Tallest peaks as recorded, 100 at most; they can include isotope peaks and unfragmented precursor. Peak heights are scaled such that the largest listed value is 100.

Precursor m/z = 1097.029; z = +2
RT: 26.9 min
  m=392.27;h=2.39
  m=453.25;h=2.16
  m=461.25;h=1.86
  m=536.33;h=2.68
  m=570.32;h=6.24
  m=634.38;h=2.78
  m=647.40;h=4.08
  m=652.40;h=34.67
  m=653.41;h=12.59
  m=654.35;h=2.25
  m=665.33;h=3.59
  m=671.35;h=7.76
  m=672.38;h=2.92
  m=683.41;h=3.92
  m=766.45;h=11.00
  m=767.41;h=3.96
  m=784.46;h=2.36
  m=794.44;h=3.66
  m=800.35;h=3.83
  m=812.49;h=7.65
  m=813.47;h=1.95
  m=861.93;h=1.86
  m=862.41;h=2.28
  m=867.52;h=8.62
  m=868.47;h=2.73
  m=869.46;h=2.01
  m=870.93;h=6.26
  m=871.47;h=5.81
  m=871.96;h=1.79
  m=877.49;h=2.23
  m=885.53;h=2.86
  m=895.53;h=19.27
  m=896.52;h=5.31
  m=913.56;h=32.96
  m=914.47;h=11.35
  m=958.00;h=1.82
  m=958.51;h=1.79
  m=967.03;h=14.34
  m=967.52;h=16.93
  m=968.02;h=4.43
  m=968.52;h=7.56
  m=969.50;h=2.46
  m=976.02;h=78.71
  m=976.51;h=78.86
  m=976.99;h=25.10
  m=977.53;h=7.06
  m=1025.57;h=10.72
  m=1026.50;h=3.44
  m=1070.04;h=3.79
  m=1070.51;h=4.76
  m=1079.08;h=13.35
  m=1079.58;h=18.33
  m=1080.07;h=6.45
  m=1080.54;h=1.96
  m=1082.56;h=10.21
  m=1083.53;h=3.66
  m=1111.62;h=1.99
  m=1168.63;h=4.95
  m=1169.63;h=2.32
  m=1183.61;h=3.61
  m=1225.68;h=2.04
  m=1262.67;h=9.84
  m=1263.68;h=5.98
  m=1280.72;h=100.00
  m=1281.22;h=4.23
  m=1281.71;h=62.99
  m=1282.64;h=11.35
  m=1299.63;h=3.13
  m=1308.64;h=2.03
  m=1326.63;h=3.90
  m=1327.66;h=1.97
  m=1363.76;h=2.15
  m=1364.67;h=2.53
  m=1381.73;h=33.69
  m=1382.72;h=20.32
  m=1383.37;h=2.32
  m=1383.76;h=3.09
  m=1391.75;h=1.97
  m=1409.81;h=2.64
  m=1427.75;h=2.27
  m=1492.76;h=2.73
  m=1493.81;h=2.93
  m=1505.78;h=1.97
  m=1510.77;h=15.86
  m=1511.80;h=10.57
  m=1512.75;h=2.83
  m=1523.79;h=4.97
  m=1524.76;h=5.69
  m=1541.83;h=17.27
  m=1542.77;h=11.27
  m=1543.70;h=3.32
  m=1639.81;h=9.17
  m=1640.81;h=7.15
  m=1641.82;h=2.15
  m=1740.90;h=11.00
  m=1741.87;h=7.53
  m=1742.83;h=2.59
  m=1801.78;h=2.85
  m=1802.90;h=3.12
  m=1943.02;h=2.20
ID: ELPITEETPTGGTTNPYGTSK [0.99]
Molecular formula: C94H149N23O37; Calculated mass: 2192.0485 Da; Intensity explained: 64%; Bond coverage: 14 of 20; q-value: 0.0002; Source protein: UDP-glucose 4-epimerase (Blon_2171, B7GN76); Location: 134-154; Protein's organism: Bifidobacterium longum; Measured neutral mass: 2192.043 Da; Stretches of unproven order: E1-L2, P3-I4, P16-Y17, G18-K21
Marked peaks:
1280.72	y13
976.02	y19++
652.40	y6
1381.73	y14
913.56	b8
1382.72	y14 iso1
895.53	b8-H2O
1541.83	b15
1510.77	y15
967.03	y19-H2O++
653.41	y6 iso1
914.47	b8 iso1
1542.77	b15 iso1
766.45	y7
1740.90	y17
1025.57	y10
1511.80	y15 iso1
1082.56	y11
1262.67	y13-H2O
1639.81	y16
867.52	y8
812.49	b7
968.52	y9
1741.87	y17 iso1
1640.81	y16 iso1
870.93	y17++
1524.76	b15-NH3
1523.79	b15-H2O
1168.63	b11
767.41	y7 iso1
683.41	b6
1326.63	b13
794.44	b7-H2O
1083.53	y11 iso1
1183.61	y12
665.33	b6-H2O
1026.50	y10 iso1
1802.90	b17 iso1
1493.81	y15-NH3
885.53	a8
1801.78	b17
634.38	y6-H2O
1492.76	y15-H2O
868.47	y8 iso1
536.33	b5-H2O
1409.81	b14-H2O
1364.67	y14-NH3
969.50	y9 iso1
392.27	y4
784.46	a7
1169.63	b11 iso1
1427.75	b14
1943.02	b19-NH3
453.25	b4
1363.76	y14-H2O
1225.68	b12
1308.64	b13-H2O
1111.62	b10
1327.66	b13 iso1
813.47	b7 iso1

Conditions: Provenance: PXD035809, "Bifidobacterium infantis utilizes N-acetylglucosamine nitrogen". Organisms in this study: Bifidobacterium longum subsp. infantis and Bifidobacterium longum subsp. infantis ATCC 15697 = JCM 1222 = DSM 20088. Mid-exponential cell pellets, PBS-washed, lysed in SDS and sonicated; S-Trap reduction, alkylation and trypsin digestion; ZipTip C18 cleanup; Easy-nLC 1000 nanoLC on Orbitrap Fusion, label-free, PEAKS search with 15N as a variable modification. Conditions of this sample: strain: ATCC 15697 (UMA 272); material: cells; medium: modified MRS with L-cysteine 0.03% only; time: mid-exponential phase. enzyme=trypsin. MS used: Orbitrap Fusion. Low-resolution MS/MS; allow 0.5 m/z on fragment masses.